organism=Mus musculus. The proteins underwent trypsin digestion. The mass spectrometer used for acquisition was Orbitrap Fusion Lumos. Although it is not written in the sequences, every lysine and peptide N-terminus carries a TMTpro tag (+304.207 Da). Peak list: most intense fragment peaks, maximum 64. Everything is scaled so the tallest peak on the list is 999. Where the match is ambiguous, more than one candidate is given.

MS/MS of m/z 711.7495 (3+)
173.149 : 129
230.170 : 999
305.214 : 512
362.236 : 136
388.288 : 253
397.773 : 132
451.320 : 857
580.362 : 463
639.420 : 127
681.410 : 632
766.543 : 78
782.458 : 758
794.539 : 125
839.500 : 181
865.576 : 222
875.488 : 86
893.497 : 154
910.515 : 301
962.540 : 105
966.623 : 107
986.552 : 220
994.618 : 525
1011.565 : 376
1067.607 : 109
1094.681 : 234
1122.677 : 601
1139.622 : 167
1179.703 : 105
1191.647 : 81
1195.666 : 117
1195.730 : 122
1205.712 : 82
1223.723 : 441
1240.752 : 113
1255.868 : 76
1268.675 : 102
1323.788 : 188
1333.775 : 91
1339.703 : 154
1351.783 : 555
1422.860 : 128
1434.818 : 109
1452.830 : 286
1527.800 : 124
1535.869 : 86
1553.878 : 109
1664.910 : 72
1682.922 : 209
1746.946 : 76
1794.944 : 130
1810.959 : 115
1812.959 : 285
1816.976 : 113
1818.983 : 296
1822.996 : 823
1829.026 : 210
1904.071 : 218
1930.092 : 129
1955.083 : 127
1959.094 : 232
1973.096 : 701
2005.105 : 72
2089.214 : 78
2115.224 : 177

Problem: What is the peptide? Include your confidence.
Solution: GKAEQTQTTEK
How sure: 99%

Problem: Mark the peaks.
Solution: 451.320 (y1), 580.362 (y2), 681.410 (y3), 782.458 (y4), 910.515 (y5), 1011.565 (y6), 1139.622 (y7), 1268.675 (y8), 1339.703 (y9), 362.236 (b1), 794.539 (b2), 397.773 (b2++), 865.576 (b3), 994.618 (b4), 1122.677 (b5), 1223.723 (b6), 1351.783 (b7), 1452.830 (b8), 1553.878 (b9), 1682.922 (b10), 893.497 (y5-NH3), 1205.712 (b6-H2O), 1333.775 (b7-H2O), 1434.818 (b8-H2O), 1535.869 (b9-H2O), 1664.910 (b10-H2O), 766.543 (a2), 966.623 (a4), 1094.681 (a5), 1195.730 (a6), 1323.788 (a7), 305.214 (cleaved tag)

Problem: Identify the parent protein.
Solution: Laminin subunit alpha-4 (Lama4, P97927), residues 1336 to 1346.